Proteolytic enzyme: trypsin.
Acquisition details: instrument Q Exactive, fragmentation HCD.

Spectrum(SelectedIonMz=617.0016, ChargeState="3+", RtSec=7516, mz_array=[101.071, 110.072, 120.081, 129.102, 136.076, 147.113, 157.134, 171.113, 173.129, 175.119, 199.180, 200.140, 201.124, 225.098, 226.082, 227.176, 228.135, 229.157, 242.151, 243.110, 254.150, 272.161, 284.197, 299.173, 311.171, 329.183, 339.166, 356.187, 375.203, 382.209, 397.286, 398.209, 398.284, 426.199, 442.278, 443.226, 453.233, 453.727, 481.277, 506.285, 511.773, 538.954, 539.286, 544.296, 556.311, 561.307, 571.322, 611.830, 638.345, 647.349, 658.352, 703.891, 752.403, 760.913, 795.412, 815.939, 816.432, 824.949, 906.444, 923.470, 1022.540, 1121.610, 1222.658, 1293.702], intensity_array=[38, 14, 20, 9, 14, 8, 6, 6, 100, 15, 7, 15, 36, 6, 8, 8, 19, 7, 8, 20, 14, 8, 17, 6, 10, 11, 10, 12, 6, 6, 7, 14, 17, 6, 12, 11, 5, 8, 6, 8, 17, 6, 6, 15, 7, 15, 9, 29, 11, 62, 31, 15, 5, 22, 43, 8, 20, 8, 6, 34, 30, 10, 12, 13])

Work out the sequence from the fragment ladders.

Converting the precursor at m/z 617.0016 (3+) to neutral mass gives 1847.983 Da.

From the C-terminus, the y series, with water plus one proton (19.018) as its origin:
y2 229.157: +210.139 = a mass that would fit L/I + P
y4 442.278: +213.121 = a mass that would fit G + R, or N + V
y5 571.322: +129.044 = E
y6 658.352: +87.030 = S
y7 795.412: +137.060 = H
y8 923.470: +128.058 = Q
y9 1022.540: +99.070 = V
y10 1121.610: +99.070 = V
y11 1222.658: +101.048 = T
y12 1293.702: +71.044 = A
Last y -> MH+ (whole peptide): 555.29 = a gap that this step does not resolve

The b series is read from the N-terminus and starts from a proton (1.007):
b2 201.124: +200.117 = a mass that would fit L/I + S, or T + V
b3 329.183: +128.059 = Q
b4 443.226: +114.043 = N
b5 556.311: +113.085 = L/I

What the steps support is [200.117 Da]QNLATVVQHSE[213.121 Da][210.139 Da]; they leave the rest open. L is written for L/I.

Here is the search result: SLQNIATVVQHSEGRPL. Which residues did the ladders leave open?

- SL: calculated 200.116, observed 200.117
- GR: calculated 213.123, observed 213.121
- PL: calculated 210.137, observed 210.139
Peptide mass: 1847.985 Da (calculated).

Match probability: 99%
Matched peaks: 101.071 -> immonium Q, 110.072 -> immonium H, 173.129 -> a2, 200.140 -> int NI-CO, 201.124 -> b2, 225.098 -> int HS, 228.135 -> int NI, 229.157 -> y2, 242.151 -> int LQ, 243.110 -> int QN, 254.150 -> int ATV-H2O, 272.161 -> int ATV, 299.173 -> int NIA, 311.171 -> b3-H2O, 329.183 -> b3, 398.209 -> y7 2+, 426.199 -> b4-NH3, 442.278 -> y4, 443.226 -> b4, 453.233 -> y8-H2O 2+, 453.727 -> y8-NH3 2+, 511.773 -> y9 2+, 539.286 -> b5-NH3, 556.311 -> b5, 561.307 -> y10 2+, 571.322 -> y5, 611.830 -> y11 2+, 638.345 -> y12-H2O 2+, 647.349 -> y12 2+, 658.352 -> y6, 703.891 -> y13 2+, 752.403 -> y14-NH3 2+, 760.913 -> y14 2+, 795.412 -> y7, 815.939 -> y15-H2O 2+, 816.432 -> y15-NH3 2+, 824.949 -> y15 2+, 906.444 -> y8-NH3, 923.470 -> y8, 1022.540 -> y9, 1121.610 -> y10, 1222.658 -> y11, 1293.702 -> y12